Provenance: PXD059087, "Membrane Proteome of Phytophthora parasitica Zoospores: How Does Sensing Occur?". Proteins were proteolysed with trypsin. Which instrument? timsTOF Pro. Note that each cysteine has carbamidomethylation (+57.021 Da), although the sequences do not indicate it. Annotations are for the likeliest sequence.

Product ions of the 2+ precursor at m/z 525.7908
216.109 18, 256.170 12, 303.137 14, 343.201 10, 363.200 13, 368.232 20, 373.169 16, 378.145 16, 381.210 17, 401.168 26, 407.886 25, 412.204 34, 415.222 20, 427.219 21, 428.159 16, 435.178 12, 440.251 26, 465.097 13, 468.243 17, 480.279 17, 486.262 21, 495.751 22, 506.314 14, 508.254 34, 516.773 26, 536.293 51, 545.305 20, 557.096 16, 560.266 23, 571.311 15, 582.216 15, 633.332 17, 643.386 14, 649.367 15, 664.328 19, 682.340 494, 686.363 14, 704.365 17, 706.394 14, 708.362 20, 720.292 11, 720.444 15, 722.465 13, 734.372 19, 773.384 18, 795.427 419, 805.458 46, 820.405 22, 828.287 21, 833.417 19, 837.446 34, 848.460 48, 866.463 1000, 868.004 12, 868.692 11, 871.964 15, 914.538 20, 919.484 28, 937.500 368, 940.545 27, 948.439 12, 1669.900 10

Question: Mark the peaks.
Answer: 381.210 is y3 +FSK; 480.279 is y4 +V; 682.340 is y6 +SD; 795.427 is y7 +L; 866.463 is y8 +A; 937.500 is y9 +A; 256.170 is b3 +IAA; 571.311 is b6 +LSD; 363.200 is y3-H2O; 664.328 is y6-H2O; 848.460 is y8-H2O; 919.484 is y9-H2O; 343.201 is int AALS; 415.222 is int LSDV

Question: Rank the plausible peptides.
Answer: IAALSDVFSK [99%]

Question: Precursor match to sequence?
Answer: The calculated m/z equals 525.7951; accordingly, the error equals -8.2 ppm.

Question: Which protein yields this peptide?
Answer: B30.2/SPRY domain-containing protein (L917_13431, W2KQK4), residues 3052 to 3061; it is shared, with other genes numbering 5.